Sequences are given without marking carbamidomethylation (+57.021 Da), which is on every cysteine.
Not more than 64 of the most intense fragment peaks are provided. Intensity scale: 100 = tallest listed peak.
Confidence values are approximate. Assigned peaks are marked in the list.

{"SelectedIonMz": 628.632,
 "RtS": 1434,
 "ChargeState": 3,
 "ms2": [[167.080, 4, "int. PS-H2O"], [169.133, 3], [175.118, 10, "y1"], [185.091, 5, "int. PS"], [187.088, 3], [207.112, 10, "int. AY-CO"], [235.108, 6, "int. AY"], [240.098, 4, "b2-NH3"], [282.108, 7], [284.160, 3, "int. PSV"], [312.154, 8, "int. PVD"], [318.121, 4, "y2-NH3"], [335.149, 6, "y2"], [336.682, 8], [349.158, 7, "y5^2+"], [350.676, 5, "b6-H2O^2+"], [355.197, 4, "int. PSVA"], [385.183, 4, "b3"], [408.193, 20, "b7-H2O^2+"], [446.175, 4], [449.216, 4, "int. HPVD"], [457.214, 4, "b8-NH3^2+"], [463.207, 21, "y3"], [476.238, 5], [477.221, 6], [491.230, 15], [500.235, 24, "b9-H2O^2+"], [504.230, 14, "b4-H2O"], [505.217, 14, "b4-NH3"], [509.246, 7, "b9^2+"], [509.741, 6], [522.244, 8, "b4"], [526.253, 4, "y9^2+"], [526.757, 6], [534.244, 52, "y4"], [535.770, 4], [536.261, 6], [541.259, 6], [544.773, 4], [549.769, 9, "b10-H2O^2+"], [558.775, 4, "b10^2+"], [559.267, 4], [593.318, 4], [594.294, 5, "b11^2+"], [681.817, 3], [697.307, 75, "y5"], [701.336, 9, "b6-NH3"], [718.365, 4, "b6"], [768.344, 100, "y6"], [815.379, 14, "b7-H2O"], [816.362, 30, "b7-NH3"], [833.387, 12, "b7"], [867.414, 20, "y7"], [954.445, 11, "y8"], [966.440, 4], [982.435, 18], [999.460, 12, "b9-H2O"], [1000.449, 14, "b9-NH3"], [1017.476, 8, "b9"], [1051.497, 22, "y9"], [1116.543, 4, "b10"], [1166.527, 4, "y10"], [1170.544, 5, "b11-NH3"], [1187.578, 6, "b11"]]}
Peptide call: QQQHPVDPSVAYAQCR
How sure: 99%
Modified residues: only the fixed ones | Molecular formula: C79H122N26O26S | Monoisotopic mass: 1882.8744 Da | Bond coverage: 12 of 15 | Precursor neutral mass: 1882.874 Da | Residues the ladder does not order: P5-V6

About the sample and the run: The sample was obtained from Arabidopsis thaliana. The protease here was trypsin.